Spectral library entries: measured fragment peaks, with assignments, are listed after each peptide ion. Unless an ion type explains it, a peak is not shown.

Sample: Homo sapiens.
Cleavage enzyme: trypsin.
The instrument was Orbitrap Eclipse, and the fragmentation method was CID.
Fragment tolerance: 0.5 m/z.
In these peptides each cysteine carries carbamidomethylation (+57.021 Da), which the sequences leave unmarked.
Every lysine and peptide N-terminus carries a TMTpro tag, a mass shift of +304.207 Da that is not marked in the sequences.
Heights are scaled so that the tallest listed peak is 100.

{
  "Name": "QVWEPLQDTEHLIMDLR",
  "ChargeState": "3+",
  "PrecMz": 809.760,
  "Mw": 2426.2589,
  "peakList": [[288.22, 83, "y2"], [433.27, 14, "b1"], [532.32, 27, "b2"], [533.35, 8, "b2 M+1"], [534.26, 15, "y4"], [647.35, 26, "y5"], [648.33, 13, "y5 M+1"], [718.45, 21, "b3"], [719.47, 12, "b3 M+1"], [760.47, 20, "y6"], [791.27, 70, "y13^2+"], [847.48, 100, "b4"], [891.33, 60, "b12^2+"], [897.52, 21, "y7"], [898.54, 15, "y7 M+1"], [947.85, 52, "b13^2+"], [948.59, 31, "y15^2+"], [1026.56, 8, "y8"], [1057.57, 14, "b6"], [1242.63, 12, "y10"], [1530.76, 8, "b10"]]
}
Match confidence: firm, 99%

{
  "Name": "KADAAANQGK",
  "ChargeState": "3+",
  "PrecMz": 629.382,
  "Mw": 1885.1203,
  "peakList": [[451.26, 7, "y1"], [462.32, 100, "b3^2+"], [497.82, 11, "b4^2+"], [508.35, 30, "y2"], [509.45, 5, "y2 M+1"], [533.42, 36, "b5^2+"], [568.89, 45, "b6^2+"], [623.55, 15, "parent-H2O^3+"], [636.47, 4, "y3"], [689.95, 44, "b8^2+"], [750.49, 20, "y4"], [751.44, 4, "y4 M+1"], [821.51, 12, "y5"], [822.45, 3, "y5 M+1"], [892.52, 3, "y6"], [923.59, 3, "b3"], [963.54, 29, "y7"], [964.50, 12, "y7 M+1"], [1065.66, 3, "b5"], [1136.72, 4, "b6"], [1149.72, 2, "y9"]]
}
Match confidence: firm, 99%

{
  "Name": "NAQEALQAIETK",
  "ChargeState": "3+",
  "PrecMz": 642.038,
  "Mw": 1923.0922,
  "peakList": [[451.31, 55, "y1"], [452.32, 7, "y1 M+1"], [466.34, 15, "b6^2+"], [530.35, 9, "b7^2+"], [552.32, 34, "y2"], [553.30, 7, "y2 M+1"], [565.85, 100, "b8^2+"], [622.48, 94, "b9^2+"], [663.38, 15, "y3-H2O"], [681.34, 29, "y3"], [682.35, 6, "y3 M+1"], [686.76, 31, "b10^2+"], [737.43, 79, "b11^2+"], [747.27, 3, "b4"], [776.43, 6, "y4-H2O"], [794.51, 9, "y4"], [795.43, 2, "y4 M+1"], [818.37, 3, "b5"], [865.52, 3, "y5"], [931.45, 4, "b6"], [1059.49, 5, "b7"], [1060.56, 2, "b7 M+1"], [1130.56, 3, "b8"]]
}
Match confidence: firm, 99%

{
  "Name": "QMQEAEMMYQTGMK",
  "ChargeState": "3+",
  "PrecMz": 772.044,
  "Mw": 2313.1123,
  "peakList": [[451.30, 43, "y1"], [452.29, 7, "y1 M+1"], [511.42, 15, "b6^2+"], [576.88, 28, "b7^2+"], [582.34, 27, "y2"], [583.36, 6, "y2 M+1"], [639.36, 38, "y3"], [640.33, 14, "y3 M+1"], [642.48, 34, "b8^2+"], [723.99, 30, "b9^2+"], [740.39, 25, "y4"], [741.50, 8, "y4 M+1"], [829.60, 13, "b11-H2O^2+"], [838.63, 85, "b11^2+"], [858.09, 100, "b12-H2O^2+"], [866.98, 17, "b12^2+ or y12-H2O^2+"], [868.46, 7, "y5"], [869.42, 2, "y5 M+1"], [932.58, 30, "b13^2+"], [1013.54, 3, "y6-H2O"], [1021.46, 6, "b6"], [1022.49, 3, "b6 M+1"], [1031.48, 4, "y6"], [1152.51, 5, "b7"], [1153.50, 3, "b7 M+1"], [1283.54, 8, "b8"], [1284.62, 6, "b8 M+1"], [1446.53, 5, "b9"], [1447.56, 3, "b9 M+1"]]
}
Match confidence: firm, 99%

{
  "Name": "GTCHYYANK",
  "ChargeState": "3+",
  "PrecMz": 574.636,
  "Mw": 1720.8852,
  "peakList": [[380.76, 61, "b4^2+"], [451.36, 13, "y1"], [452.38, 1, "y1 M+1"], [462.27, 100, "b5^2+"], [481.82, 7, "y5^2+"], [543.87, 78, "b6^2+"], [548.33, 3, "y2-NH3"], [550.36, 6, "y6^2+"], [565.36, 27, "y2"], [566.34, 5, "y2 M+1"], [579.35, 2, "b7^2+"], [619.40, 4, "y3-NH3"], [623.32, 16, "b3"], [624.32, 2, "b3 M+1"], [636.45, 72, "y3"], [637.39, 13, "y3 M+1"], [760.41, 21, "b4"], [761.37, 4, "b4 M+1"], [799.48, 52, "y4"], [800.47, 11, "y4 M+1"], [962.53, 8, "y5"], [963.54, 2, "y5 M+1"]]
}
Match confidence: firm, 99%